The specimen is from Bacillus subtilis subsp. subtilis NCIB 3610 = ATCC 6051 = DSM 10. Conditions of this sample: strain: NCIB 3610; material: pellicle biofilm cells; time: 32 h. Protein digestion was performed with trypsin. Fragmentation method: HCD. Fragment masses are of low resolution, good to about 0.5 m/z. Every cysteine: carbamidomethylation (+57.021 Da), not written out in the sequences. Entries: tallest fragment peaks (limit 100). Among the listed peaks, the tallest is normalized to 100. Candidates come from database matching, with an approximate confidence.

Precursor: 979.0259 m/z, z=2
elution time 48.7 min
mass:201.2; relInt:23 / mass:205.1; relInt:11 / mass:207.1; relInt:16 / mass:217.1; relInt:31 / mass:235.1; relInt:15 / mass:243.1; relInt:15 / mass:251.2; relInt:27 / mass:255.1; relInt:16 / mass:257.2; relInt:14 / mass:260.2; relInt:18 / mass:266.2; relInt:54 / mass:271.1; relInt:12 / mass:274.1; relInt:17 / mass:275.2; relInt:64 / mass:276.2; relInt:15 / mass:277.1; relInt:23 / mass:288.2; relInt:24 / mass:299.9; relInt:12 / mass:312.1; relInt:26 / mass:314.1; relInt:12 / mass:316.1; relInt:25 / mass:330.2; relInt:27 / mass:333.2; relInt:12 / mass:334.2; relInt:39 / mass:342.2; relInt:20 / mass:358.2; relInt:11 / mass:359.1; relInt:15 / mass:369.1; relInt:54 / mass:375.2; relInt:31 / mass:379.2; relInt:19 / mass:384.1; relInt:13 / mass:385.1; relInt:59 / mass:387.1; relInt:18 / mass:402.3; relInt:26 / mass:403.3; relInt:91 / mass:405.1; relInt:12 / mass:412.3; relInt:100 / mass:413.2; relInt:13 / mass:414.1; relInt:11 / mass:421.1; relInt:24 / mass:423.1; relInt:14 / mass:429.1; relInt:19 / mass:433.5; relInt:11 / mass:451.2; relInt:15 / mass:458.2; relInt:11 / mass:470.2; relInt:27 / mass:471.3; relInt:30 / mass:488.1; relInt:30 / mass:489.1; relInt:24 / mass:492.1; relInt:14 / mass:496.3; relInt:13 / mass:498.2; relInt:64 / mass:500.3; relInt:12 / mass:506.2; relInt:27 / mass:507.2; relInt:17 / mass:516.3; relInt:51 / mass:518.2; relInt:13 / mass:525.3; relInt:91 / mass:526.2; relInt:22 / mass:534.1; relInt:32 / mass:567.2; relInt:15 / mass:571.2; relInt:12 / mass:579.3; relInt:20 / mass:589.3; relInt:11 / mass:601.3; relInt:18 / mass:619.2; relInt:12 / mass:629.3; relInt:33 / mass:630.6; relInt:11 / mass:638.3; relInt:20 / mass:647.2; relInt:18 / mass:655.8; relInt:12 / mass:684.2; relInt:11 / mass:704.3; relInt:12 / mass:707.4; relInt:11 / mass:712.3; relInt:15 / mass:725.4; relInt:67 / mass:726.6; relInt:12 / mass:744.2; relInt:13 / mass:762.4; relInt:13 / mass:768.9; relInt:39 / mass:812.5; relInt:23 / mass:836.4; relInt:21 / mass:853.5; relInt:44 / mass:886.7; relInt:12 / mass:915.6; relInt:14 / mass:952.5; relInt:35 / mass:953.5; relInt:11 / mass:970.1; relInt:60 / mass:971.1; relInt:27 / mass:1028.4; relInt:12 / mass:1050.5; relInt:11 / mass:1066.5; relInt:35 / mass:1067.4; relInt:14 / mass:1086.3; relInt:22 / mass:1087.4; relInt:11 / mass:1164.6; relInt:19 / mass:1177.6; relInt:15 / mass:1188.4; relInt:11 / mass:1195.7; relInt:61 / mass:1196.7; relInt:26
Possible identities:
#1 EGFSLLDENVQSILHKK 0.99
Cleavages seen: 13 of 16 | Source protein: Probable nicotinate-nucleotide pyrophosphorylase [carboxylating] (nadC, P39666) | Species: Bacillus subtilis | Residues whose order the peaks leave open: E1-F3
Fragment annotation: y2 at 275.2, y3 at 412.3, y4 at 525.3, y5 at 638.3, y6 at 725.4, y7 at 853.5, y8 at 952.5, y9 at 1066.5, y10 at 1195.7, y11++ at 655.8, y12++ at 712.3, y13++ at 768.9, y14++ at 812.5, b3 at 334.2, b4 at 421.1, b6 at 647.2, b7 at 762.4, y2-H2O at 257.2, y6-H2O at 707.4, y10-H2O at 1177.6, b3-H2O at 316.1, b5-H2O at 516.3, b6-H2O at 629.3, b5 or y9++ at 534.1, p-H2O++ at 970.1, y3 iso1 at 413.2, y4 iso1 at 526.2, y6 iso1 at 726.6, y8 iso1 at 953.5, y9 iso1 at 1067.4, y10 iso1 at 1196.7